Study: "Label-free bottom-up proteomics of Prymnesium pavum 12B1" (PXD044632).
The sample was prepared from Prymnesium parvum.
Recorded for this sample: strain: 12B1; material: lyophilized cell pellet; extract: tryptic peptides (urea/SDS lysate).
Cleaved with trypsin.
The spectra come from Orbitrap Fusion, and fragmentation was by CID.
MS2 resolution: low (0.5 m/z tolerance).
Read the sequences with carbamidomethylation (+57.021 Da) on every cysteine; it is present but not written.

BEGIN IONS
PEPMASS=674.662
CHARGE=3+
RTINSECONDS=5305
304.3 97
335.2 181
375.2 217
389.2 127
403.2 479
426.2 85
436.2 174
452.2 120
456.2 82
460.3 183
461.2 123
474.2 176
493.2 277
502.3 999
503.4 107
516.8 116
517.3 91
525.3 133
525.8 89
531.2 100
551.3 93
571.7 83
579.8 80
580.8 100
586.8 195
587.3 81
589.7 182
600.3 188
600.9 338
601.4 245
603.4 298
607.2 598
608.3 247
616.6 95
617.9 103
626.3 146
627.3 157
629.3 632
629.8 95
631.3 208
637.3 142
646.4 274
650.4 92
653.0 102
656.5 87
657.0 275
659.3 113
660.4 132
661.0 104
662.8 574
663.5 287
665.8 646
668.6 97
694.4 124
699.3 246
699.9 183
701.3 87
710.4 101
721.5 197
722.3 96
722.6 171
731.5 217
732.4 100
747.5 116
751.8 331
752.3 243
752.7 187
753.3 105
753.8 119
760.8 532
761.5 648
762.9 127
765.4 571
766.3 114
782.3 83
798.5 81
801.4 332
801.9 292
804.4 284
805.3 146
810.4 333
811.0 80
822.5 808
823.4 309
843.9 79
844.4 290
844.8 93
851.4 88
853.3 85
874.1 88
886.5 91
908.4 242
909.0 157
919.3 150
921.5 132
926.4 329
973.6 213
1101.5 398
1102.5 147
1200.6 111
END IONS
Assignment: GMDVVTQIEQVGSANGTTSK (99%)
Mods: none
Monoisotopic mass: 2020.9735 Da
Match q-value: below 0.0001
Measured neutral mass: 2020.964 Da
Stretches of unproven order: G1-V4, S13-A14, T18-K20
Peak identities: 335.2 y3, 436.2 y4, 493.2 y5, 607.2 y6, 765.4 y8, 822.5 y9, 921.5 y10, 525.3 y11^2+, 589.7 y12^2+, 646.4 y13^2+, 710.4 y14^2+, 760.8 y15^2+, 810.4 y16^2+, 403.2 b4, 502.3 b5, 1101.5 b10, 551.3 b10^2+, 1200.6 b11, 600.9 b11^2+, 629.3 b12^2+, 843.9 b17^2+, 660.4 y7-H2O, 804.4 y9-H2O, 503.4 b5 13C, 608.3 y6 13C, 766.3 y8 13C, 805.3 y9-H2O 13C, 823.4 y9 13C, 1102.5 b10 13C